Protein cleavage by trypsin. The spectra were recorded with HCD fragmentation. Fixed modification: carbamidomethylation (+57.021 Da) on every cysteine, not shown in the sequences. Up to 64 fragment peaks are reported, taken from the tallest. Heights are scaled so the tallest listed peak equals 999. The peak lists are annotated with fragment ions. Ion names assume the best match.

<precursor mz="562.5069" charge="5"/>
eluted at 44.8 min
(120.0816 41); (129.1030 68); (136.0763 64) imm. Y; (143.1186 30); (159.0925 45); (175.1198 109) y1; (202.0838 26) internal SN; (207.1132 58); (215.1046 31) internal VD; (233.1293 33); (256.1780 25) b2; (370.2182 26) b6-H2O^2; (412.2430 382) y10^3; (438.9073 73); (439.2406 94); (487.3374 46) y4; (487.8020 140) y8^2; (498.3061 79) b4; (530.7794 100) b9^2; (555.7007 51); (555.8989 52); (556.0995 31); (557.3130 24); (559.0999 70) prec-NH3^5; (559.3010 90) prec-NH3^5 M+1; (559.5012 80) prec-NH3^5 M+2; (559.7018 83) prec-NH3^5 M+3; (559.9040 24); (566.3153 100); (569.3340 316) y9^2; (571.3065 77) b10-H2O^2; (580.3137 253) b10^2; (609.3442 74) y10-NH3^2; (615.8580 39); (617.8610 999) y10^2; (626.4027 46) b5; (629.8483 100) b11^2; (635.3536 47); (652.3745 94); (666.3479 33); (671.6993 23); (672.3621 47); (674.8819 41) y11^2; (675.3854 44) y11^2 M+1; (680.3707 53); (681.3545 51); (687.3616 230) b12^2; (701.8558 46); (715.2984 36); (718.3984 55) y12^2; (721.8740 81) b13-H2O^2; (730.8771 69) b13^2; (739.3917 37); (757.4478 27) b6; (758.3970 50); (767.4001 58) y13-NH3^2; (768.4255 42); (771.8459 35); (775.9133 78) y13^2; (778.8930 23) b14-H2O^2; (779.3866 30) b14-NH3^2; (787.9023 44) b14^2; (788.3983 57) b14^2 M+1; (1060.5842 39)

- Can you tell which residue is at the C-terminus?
  Arginine [R].

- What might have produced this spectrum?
  VRIEKMSSEVVDSNPYSRLMALKR (confidence 0.99)

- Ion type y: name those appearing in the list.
  y1, y4, y8, y9, y10, y11, y12 and y13.

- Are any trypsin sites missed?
  4, located after R2, K5, R18 and K23.